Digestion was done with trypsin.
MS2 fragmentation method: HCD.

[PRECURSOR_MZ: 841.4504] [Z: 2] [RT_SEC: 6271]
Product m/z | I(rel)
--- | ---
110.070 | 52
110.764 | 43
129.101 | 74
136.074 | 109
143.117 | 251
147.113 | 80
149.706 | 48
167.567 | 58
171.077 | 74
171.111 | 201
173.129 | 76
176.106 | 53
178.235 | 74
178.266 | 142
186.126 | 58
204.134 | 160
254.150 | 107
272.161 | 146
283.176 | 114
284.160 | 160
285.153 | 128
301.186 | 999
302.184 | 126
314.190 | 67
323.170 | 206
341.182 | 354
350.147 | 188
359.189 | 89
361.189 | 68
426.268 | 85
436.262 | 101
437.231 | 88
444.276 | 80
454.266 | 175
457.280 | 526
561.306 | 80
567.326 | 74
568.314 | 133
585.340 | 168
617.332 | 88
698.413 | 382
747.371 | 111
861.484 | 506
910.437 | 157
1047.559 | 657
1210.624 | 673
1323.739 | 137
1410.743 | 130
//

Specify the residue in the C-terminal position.
That is lysine (K).

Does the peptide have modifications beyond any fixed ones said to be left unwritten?
No, none.

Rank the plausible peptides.
GITSLYWYLQRPGK
Conf.: probable, 90%

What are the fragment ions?
y(1)-H2O = 129.101, Y immonium = 136.074, a(2) = 143.117, y(1) = 147.113, b(2) = 171.111, y(2) = 204.134, b(3)-H2O = 254.150, b(3) = 272.161, y(3)-H2O = 283.176, y(3)-NH3 = 284.160, y(3) = 301.186, b(4)-H2O = 341.182, YW internal = 350.147, b(4) = 359.189, b(5)-H2O = 454.266, y(4) = 457.280, YLQR internal = 561.306, y(5)-NH3 = 568.314, y(5) = 585.340, b(6)-H2O = 617.332, y(6) = 698.413, y(7) = 861.484, y(8) = 1047.559, y(9) = 1210.624, y(10) = 1323.739, y(11) = 1410.743

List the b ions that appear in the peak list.
b2, b3 and b4.